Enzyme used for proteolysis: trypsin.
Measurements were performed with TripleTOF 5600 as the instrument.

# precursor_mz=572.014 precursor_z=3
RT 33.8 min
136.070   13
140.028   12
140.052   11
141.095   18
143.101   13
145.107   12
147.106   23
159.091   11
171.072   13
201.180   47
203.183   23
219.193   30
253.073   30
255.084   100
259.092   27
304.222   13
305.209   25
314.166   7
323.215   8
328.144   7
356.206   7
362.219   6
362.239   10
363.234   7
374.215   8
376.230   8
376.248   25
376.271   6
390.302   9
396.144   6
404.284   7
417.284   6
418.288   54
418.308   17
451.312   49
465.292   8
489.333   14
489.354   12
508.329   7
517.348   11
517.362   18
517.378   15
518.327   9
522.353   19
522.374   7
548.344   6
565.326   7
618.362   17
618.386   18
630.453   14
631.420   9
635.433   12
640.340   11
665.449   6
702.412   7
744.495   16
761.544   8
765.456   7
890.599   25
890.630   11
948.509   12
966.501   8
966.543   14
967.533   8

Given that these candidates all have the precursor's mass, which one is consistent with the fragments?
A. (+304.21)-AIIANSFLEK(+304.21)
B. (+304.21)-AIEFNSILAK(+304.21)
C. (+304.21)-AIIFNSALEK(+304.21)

Select B ((+304.21)-AIEFNSILAK(+304.21)). Matched b and y ions by option: 3 for A, 9 for B and 3 for C.

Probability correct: 99%
Assigned peaks: y1 (451.312) | y2 (522.353) | y3 (635.433) | y5++ (418.288) | b1 (376.248) | b2 (489.333) | b3 (618.386) | b4 (765.456) | b6 (966.501) | b6-H2O (948.509) | whole tag (305.209)